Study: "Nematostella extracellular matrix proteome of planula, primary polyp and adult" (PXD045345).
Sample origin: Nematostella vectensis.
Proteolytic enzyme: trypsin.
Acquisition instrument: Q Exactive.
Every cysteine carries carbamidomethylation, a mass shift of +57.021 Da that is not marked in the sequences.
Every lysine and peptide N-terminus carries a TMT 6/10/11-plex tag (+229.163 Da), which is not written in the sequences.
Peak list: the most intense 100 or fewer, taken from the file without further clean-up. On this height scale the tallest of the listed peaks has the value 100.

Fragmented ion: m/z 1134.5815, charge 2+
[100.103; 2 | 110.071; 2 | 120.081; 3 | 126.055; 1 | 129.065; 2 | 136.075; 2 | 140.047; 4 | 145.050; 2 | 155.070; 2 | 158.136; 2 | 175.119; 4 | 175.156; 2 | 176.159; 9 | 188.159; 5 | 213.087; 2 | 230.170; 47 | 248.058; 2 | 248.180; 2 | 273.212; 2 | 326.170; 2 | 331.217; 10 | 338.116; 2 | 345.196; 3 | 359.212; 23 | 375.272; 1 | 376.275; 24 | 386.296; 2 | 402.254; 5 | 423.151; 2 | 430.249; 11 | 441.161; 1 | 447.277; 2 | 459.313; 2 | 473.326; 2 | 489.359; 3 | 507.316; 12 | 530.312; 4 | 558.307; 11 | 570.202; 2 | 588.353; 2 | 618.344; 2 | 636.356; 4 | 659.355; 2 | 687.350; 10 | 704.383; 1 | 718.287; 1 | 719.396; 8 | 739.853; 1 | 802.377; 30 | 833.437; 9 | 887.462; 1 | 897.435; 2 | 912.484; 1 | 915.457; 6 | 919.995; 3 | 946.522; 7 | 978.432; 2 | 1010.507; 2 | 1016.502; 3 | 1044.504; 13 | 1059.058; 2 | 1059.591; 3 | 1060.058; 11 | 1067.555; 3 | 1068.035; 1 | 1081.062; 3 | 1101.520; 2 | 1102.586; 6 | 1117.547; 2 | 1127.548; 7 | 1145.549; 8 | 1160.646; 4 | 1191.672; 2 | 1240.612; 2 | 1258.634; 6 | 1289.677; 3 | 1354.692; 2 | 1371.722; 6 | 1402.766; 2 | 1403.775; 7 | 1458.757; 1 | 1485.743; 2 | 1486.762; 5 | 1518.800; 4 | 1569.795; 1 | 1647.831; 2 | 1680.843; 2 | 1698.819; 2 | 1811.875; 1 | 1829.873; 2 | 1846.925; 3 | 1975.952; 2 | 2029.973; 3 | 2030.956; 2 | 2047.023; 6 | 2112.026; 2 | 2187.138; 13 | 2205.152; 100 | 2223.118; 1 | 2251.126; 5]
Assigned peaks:
376.275,y1+ +K
507.316,y2+ +M
636.356,y3+ +E
897.435,y5+ +NM(+15.99)
359.212,b1+ +E
430.249,b2+ +A
558.307,b3+ +Q
687.350,b4+ +E
802.377,b5+ +D
915.457,b6+ +L
1044.504,b7+ +E
1145.549,b8+ +T
1258.634,b9+ +L
1371.722,b10+ +L
618.344,y3-H2O+
719.396,y4-CH4SO+
833.437,y5-CH4SO+
946.522,y6-CH4SO+
1160.646,y8-CH4SO+
1127.548,b8-H2O+
1240.612,b9-H2O+
1354.692,b10-NH3+
331.217,a1+
402.254,a2+
530.312,a3+
659.355,a4+
887.462,a6+
1016.502,a7+
1117.547,a8+
230.170,whole tag
Rank 1: EAQEDLETLLNM(+15.99)EMK - 99%
Chemical formula: C90[13C]8H164N20[15N]2O34S2; Monoisotopic mass: 2267.1431 Da; Precursor error: +2.4 ppm; Matched intensity: 49%; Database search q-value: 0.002; From protein: ELMO domain-containing protein (NEMVEDRAFT_v1g171873, A7SLG8)